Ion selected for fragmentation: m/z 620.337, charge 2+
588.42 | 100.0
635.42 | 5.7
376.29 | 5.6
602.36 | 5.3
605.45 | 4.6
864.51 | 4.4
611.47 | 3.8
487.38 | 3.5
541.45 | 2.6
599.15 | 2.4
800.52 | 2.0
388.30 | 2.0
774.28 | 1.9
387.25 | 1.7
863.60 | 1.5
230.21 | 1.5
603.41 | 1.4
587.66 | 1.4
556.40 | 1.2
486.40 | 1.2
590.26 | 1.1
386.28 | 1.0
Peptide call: [TMT6plex]-M[Oxidation]IDSGDK[TMT6plex] (0.90)
Modified residues: a TMT 6/10/11-plex tag on the N-terminus, oxidation on M1 and a TMT 6/10/11-plex tag on K7
Chemical formula: C46[13C]8H92N10[15N]2O18S
Theoretical neutral mass: 1238.6582 Da
Backbone bonds with an ion: 2 of 6
Species: Homo sapiens
Measured neutral mass: 1238.659 Da
Residues whose order the peaks leave open: M1-D3, S4-D6
Ions assigned:
* 376.29 = y1
* 588.42 = b3-NH3
* 605.45 = b3
* 611.47 = precursor-H2O++
* 635.42 = y4
* 864.51 = b6

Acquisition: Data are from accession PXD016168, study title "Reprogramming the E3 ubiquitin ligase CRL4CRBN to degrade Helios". The sample comes from Homo sapiens. The sample was digested using trypsin. Spectra were acquired by CID fragmentation; the instrument was Orbitrap Fusion Lumos. Fragment tolerance: 0.5 m/z.